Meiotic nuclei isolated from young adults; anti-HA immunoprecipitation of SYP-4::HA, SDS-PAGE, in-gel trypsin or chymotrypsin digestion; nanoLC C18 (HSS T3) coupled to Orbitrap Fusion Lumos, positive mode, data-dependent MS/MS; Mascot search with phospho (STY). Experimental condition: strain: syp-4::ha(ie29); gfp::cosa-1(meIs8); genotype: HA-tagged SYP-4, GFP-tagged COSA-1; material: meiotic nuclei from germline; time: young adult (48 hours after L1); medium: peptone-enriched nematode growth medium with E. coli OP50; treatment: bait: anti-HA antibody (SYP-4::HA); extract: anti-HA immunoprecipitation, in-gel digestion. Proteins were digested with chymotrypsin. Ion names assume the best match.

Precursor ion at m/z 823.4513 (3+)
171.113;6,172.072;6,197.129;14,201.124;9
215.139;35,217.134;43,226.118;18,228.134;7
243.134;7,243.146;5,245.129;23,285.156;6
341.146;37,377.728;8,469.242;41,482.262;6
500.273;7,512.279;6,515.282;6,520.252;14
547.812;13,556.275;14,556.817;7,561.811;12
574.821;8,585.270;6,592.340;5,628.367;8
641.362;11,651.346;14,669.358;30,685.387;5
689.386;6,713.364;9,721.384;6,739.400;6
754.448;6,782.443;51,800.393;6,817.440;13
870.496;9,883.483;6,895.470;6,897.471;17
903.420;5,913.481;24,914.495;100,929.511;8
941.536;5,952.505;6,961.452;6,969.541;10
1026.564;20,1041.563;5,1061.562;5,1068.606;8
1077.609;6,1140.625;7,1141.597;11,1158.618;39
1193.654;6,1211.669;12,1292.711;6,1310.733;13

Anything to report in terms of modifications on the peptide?
The answer is no.

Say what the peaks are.
ion	m/z
y6	689.386
y8	817.440
y9	914.495
y10	1061.562
y11	1158.618
b2	243.134
b4	500.273
b5	628.367
b7	870.496
b9	1041.563
b10	1140.625
b11	1211.669
b12	1310.733
y2-H2O	228.134
y9-NH3	897.471
y11-NH3	1141.597
b4-H2O	482.262
b6-H2O	739.400
b9-H2O²⁺	512.279
b10-H2O²⁺	561.811
b11-H2O	1193.654
b12-H2O	1292.711
a2	215.139
PGA internal	226.118
LNG internal	285.156
PGAD internal	341.146
PGADK internal	469.242
KEKE internal	515.282
PGADKS internal	556.275
PFPGAD internal	585.270

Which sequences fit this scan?
EIKEKELNGVAVPFPGADKSIIN
Confidence in the match: near certain
Alternative assignments: n/a